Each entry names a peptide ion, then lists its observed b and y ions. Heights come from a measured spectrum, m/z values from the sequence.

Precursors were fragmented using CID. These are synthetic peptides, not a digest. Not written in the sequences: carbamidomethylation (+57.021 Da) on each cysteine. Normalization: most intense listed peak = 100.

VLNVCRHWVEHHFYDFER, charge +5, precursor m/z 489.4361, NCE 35
213.160, 25 b2
304.162, 25 y2
438.698, 25 y6²⁺
440.235, 12 b7²⁺
451.230, 38 y3
507.227, 25 y7²⁺
522.237, 12 y11³⁺
523.261, 88 b12³⁺
566.257, 38 y4
572.284, 38 b13³⁺
575.757, 25 y8²⁺
582.808, 38 b9²⁺
640.278, 25 y9²⁺
664.981, 100 b15³⁺
673.301, 38 y14³⁺
715.859, 38 b11²⁺
729.320, 38 y5

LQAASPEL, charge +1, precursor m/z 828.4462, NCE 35
242.150, 3 b2
313.187, 5 b3
358.197, 94 y3
384.224, 4 b4
445.229, 52 y4
471.256, 100 b5
516.266, 11 y5
568.309, 6 b6
587.304, 35 y6
697.352, 45 b7
715.362, 10 y7

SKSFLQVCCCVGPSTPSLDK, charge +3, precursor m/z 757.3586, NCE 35
262.140, 2 y2
422.724, 13 y8²⁺
450.235, 2 b4
451.235, 6 y9²⁺
500.769, 6 y10²⁺
555.757, 4 b9²⁺
559.309, 19 y5
563.319, 13 b5
580.784, 6 y11²⁺
635.773, 11 b10²⁺
660.356, 14 y6
685.307, 41 b11²⁺
691.377, 20 b6
713.817, 25 b12²⁺
740.815, 40 y13²⁺
747.388, 12 y7
790.446, 32 b7
805.860, 5 b14²⁺
844.441, 47 y8
854.379, 19 y15²⁺
856.384, 13 b15²⁺
901.463, 100 y9
904.910, 2 b16²⁺
910.921, 5 y16²⁺
948.426, 5 b17²⁺
950.476, 6 b8
984.455, 4 y17²⁺
1000.531, 12 y10
1004.968, 4 b18²⁺
1027.971, 5 y18²⁺
1062.482, 9 b19²⁺
1110.507, 2 b9
1160.562, 2 y11
1270.538, 4 b10
1320.592, 2 y12
1369.606, 5 b11
1426.628, 4 b12

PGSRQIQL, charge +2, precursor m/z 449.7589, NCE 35
155.081, 1 b2
242.114, 13 b3
260.160, 4 y2
320.182, 6 b6²⁺
329.206, 15 y5²⁺
384.212, 100 b7²⁺
398.215, 3 b4
526.273, 5 b5
639.357, 25 b6
744.436, 3 y6
767.416, 6 b7
801.458, 5 y7

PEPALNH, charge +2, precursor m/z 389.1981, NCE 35
156.077, 2 y1
227.103, 54 b2
227.624, 4 y4²⁺
270.120, 1 y2
276.150, 7 y5²⁺
340.672, 1 y6²⁺
383.204, 3 y3
454.241, 1 y4
551.294, 100 y5
622.320, 2 b6

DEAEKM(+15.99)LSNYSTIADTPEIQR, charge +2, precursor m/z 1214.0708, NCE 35
416.262, 7 y3
445.157, 3 b4
642.357, 31 y5
720.287, 3 b6
743.405, 100 y6
833.371, 3 b7
858.432, 19 y7
920.403, 2 b8
929.469, 52 y8
991.996, 12 y17²⁺
1034.446, 3 b9
1042.553, 14 y9
1056.518, 3 y18²⁺
1092.036, 14 y19²⁺
1143.600, 10 y10
1156.557, 24 y20²⁺
1197.509, 12 b10
1230.632, 19 y11
1284.541, 2 b11
1385.589, 2 b12
1393.696, 17 y12
1498.673, 12 b13
1507.739, 14 y13
1569.710, 7 b14
1594.771, 22 y14
1684.737, 40 b15
1707.855, 14 y15
1785.785, 7 b16
1854.890, 9 y16

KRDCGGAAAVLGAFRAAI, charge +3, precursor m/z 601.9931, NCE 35
203.139, 2 y2
274.176, 1 y3
373.174, 3 b7²⁺
400.230, 2 b3
408.693, 6 b8²⁺
409.748, 4 y8²⁺
430.277, 6 y4
444.211, 10 b9²⁺
459.282, 1 y9²⁺
493.745, 35 b10²⁺
494.801, 18 y10²⁺
530.319, 3 y11²⁺
550.287, 100 b11²⁺
560.261, 4 b4
565.838, 5 y12²⁺
577.346, 13 y5
578.798, 18 b12²⁺
594.348, 1 y13²⁺
614.317, 12 b13²⁺
617.282, 2 b5
648.383, 13 y6
687.851, 10 b14²⁺
702.874, 2 y15²⁺
705.404, 71 y7
745.341, 3 b7
760.388, 2 y16²⁺
765.902, 11 b15²⁺
801.420, 15 b16²⁺
816.378, 3 b8
818.488, 24 y8
836.939, 24 b17²⁺
838.438, 4 y17²⁺
887.415, 3 b9
917.557, 5 y9
986.484, 4 b10
988.594, 2 y10

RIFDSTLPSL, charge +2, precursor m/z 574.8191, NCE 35
219.134, 2 y2
316.187, 68 y3
417.261, 2 b3
429.271, 3 y4
465.756, 5 b8²⁺
509.272, 11 b9²⁺
532.288, 1 b4
720.367, 3 b6
833.452, 100 b7
1017.536, 2 b9

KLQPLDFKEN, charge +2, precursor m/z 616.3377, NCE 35
242.186, 2 b2
370.245, 46 b3
390.198, 5 y3
421.742, 1 b7²⁺
467.298, 3 b4
485.790, 3 b8²⁺
537.267, 19 y4
550.311, 27 b9²⁺
552.290, 9 y9²⁺
580.382, 7 b5
652.294, 5 y5
695.409, 15 b6
765.378, 3 y6
842.477, 12 b7
862.430, 100 y7
970.572, 7 b8
1099.615, 3 b9

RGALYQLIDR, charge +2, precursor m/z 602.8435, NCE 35
175.119, 14 y1
290.146, 2 y2
398.251, 4 b4
401.732, 2 b7²⁺
403.230, 2 y3
516.314, 4 y4
561.314, 6 b5
644.373, 4 y5
689.373, 18 b6
802.457, 20 b7
807.436, 6 y6
915.541, 18 b8
920.520, 4 y7
991.557, 5 y8
1030.568, 100 b9
1048.579, 26 y9